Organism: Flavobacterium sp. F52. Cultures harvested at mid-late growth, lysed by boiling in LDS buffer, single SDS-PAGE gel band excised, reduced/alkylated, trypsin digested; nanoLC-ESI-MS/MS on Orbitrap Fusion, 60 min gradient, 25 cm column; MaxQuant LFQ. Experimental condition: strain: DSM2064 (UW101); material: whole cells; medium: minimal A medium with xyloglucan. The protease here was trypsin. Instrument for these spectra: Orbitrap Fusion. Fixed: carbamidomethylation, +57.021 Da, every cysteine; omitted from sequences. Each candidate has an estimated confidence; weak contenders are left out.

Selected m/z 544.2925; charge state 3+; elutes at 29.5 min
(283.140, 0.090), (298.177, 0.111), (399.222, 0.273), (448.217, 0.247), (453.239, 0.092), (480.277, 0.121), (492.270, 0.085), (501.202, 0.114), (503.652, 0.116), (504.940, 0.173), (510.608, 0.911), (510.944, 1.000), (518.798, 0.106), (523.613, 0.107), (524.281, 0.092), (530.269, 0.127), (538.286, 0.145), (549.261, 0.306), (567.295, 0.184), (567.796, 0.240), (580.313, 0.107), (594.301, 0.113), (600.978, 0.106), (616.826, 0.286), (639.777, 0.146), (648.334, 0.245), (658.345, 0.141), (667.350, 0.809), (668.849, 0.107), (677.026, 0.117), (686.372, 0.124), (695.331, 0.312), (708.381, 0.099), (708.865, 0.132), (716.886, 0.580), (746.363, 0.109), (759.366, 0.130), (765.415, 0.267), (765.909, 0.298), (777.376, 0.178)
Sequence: TPVTVIDKEVTWDK, probability 0.99
Mods: none
Formula: C74H119N17O24
Precursor mass error: -3.5 ppm
Intensity explained: 71%
Neutral mass: 1629.856 Da
Explained peaks: y13+++ M+1 = 510.944, y13+++ = 510.608, y11++ = 667.350, y12++ = 716.886, y4 = 549.261, y10++ = 616.826, b4 = 399.222, y13++ = 765.415, y3 = 448.217, y5 = 648.334, y9++ M+1 = 567.796, y9++ = 567.295, y6 = 777.376, prec-H2O+++ = 538.286, y11-H2O++ = 658.345, y6-H2O = 759.366, b5-H2O = 480.277, b3 = 298.177, b7-H2O = 708.381, y7++ = 453.239, b9++ = 492.270